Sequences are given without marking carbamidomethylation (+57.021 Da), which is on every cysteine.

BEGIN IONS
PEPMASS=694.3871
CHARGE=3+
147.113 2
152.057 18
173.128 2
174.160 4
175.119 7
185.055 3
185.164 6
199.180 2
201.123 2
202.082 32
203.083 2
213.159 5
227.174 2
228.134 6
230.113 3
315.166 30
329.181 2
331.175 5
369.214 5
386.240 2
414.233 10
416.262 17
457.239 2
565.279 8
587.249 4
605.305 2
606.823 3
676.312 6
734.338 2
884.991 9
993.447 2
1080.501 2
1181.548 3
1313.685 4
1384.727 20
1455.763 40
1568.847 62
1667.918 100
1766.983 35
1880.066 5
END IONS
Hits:
#1 SNLVVIAATNRPNSIDGALR, 0.99
Mods: none | Formula: C88H153N29O29 | Calculated monoisotopic mass: 2080.1389 Da | Explained intensity: 83% | Bond coverage: 10 of 19 | From protein: Transitional endoplasmic reticulum ATPase homolog 1 (cdc-48.1, P54811) | Location: 345-364 | Protein's organism: Caenorhabditis elegans
Interpreted peaks: y(1) (175.12), y(4) (416.26), y(11)(2+) (606.82), y(12) (1313.69), y(13) (1384.73), y(14) (1455.76), y(15) (1568.85), y(16) (1667.92), y(17) (1766.98), y(18) (1880.07), b(2) (202.08), b(3) (315.17), b(4) (414.23), b(2)-17 (185.06), a(4) (386.24), internal SI-28 (173.13), internal LV-28 (185.16), internal SI (201.12), internal LV (213.16), internal NL (228.13), b(2) iso1 (203.08)

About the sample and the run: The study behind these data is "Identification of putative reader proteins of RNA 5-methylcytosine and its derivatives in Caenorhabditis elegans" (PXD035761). The sample derives from Caenorhabditis elegans. Experimental condition: material: whole worm lysate, RNA bait pulldown; time: gravid adult; medium: NGM plates with E. coli HB101. The peptides result from digestion with trypsin. These spectra were measured on Q Exactive. Note that fragments of known charge are reported as if singly charged.